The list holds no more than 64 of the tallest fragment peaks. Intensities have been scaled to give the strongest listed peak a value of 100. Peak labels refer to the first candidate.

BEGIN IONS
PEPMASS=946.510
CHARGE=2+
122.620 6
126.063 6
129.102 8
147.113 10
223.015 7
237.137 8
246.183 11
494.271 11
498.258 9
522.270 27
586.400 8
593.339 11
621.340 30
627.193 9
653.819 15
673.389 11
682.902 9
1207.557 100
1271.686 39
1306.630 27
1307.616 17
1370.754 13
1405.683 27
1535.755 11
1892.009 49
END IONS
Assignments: y1 +K (147.11) | y2 +V (246.18) | y5 +VQI (586.40) | y11 (1271.69) | y12 +V (1370.75) | b5 (522.27) | b6 +V (621.34) | b11 (1207.56) | b12 +V (1306.63) | b12 2+ (653.82) | b13 +V (1405.68) | a2 (129.10) | a5 (494.27) | a6 (593.34) | p (1892.01) | int HV (237.14)
Candidate: VGIDHVLNDEDVVQIVK
How sure: 90%
PTMs: none; Elemental formula: C83H138N22O28; Explained intensity: 82%; Source protein: GTP-binding protein 128up (LOC113493048, A0A7E5VEE5); Location: 349-365; Protein's organism: Trichoplusia ni; Residues whose order the peaks leave open: V1-H5, L7-D11, Q14-I15

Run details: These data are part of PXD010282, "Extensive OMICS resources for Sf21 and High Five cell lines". Species in the dataset: Spodoptera frugiperda and Trichoplusia ni. Sample conditions: strain: High Five; material: cells; extract: tryptic peptides, high pH reversed-phase prefractionated; method: MaxQuant Andromeda peak list, HCD FTMS. Peptides were produced with trypsin as the protease. Fragment m/z values are singly charged equivalents where a charge could be assigned, and as recorded otherwise.